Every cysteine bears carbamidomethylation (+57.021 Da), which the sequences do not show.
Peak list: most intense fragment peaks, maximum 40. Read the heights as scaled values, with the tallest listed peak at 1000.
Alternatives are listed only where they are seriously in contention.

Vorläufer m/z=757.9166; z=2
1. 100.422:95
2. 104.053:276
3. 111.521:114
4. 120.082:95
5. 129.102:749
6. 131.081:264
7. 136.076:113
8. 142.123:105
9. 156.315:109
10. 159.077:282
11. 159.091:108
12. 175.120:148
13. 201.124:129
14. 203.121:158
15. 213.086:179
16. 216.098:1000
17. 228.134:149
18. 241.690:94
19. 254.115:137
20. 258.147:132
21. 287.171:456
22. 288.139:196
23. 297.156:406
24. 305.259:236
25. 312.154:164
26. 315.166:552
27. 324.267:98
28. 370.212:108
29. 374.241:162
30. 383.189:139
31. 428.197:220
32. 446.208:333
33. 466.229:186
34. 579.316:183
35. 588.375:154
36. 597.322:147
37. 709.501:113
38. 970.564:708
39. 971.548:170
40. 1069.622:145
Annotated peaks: 104.053 M immonium, 129.102 y1-18, 131.081 a2, 159.077 b2, 213.086 internal PD, 216.098 b3, 228.134 internal VQ, 258.147 y2-17, 287.171 a4, 288.139 internal GVM, 297.156 b4-18, 312.154 internal VPD, 315.166 b4, 374.241 y3, 428.197 b5-18, 446.208 b5, 588.375 y5, 597.322 internal PDVATL, 970.564 y9, 1069.622 y10
ID: SAGVMVPDVATLVQK
Confidence in the match: 0.99
Mass error: +0.8 ppm
Matched intensity: 72%
Bonds covered: 7 of 14
Protein: Electron transfer flavoprotein subunit beta (fixA, Q0KDG0)
Residues: 227-241
Protein's organism: Cupriavidus necator
Observed mass: 1513.819 Da
Order not fixed by the main ion series: S1-A2, P7-A10, T11-L12, V13-K15

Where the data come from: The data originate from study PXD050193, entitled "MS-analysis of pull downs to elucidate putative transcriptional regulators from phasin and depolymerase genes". The biological material was derived from Cupriavidus necator H16. The sample: strain: Re2058/pCB113 (derived from H16); material: promoter pull-down eluate from crude protein extract; medium: mineral salts medium with canola oil and urea; treatment: promoter DNA pull-down. Enzymatic digestion was performed using trypsin. Acquisition instrument: Q Exactive HF. Processing: isotope clusters collapsed and converted to charge 1; other peaks left as measured.